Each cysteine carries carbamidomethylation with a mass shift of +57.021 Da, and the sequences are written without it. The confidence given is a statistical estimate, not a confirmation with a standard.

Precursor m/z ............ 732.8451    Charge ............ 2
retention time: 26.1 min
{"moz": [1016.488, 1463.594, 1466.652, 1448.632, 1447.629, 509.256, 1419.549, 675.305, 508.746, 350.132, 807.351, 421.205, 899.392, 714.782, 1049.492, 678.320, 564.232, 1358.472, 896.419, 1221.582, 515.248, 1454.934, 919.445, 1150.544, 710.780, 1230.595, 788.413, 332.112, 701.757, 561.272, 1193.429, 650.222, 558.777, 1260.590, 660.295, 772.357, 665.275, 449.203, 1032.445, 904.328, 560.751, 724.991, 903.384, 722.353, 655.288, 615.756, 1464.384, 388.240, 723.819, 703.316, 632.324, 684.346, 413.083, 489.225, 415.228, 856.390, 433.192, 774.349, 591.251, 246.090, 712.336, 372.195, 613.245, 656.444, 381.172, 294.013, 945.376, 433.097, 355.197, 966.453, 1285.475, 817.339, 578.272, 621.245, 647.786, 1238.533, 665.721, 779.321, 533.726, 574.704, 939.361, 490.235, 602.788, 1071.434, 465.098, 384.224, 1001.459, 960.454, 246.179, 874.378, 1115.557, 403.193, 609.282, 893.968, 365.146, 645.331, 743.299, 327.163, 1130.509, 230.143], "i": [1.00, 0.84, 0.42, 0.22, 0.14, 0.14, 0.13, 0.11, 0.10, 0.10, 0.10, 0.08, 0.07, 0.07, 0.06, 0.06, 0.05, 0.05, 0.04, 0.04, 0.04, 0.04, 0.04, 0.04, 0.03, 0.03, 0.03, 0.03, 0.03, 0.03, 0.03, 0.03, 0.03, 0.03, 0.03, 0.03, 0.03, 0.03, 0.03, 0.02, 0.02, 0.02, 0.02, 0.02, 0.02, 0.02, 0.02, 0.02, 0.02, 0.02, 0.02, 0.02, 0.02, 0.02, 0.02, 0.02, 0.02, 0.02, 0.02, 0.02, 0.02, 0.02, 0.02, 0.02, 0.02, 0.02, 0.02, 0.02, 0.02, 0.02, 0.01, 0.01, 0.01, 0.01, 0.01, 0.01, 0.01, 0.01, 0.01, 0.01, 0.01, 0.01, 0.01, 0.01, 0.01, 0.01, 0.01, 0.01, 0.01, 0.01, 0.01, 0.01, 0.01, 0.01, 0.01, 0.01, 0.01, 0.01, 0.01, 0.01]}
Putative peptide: FSDVPMINAGNGSR
Certainty: firm
Formula: C61H97N19O21S | Calculated monoisotopic mass: 1463.6827 Da | Matched intensity: 30% | Bond coverage: 8 of 13 | Protein: Pyrimidine-specific carbamoyl phosphate synthase-aspartate carbamoyl transferase (PDIGIT_LOCUS124, A0A9W4XFX6) | Residues: 1654-1667 | Observed mass: 1463.676 Da
Marked peaks: 350.132 b3; 421.205 a4; 449.203 b4; 490.235 y5; 508.746 y10^2; 561.272 y6; 675.305 y7; 772.357 b7-H2O; 788.413 y8; 919.445 y9; 1016.488 y10; 1115.557 y11; 1230.595 y12

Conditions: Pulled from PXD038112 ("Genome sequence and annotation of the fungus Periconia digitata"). Sample source (organism): Periconia digitata. The sample: strain: Y3 (CNCM I-4278); material: mycelium. Enzyme: trypsin. For these measurements the instrument was timsTOF Pro.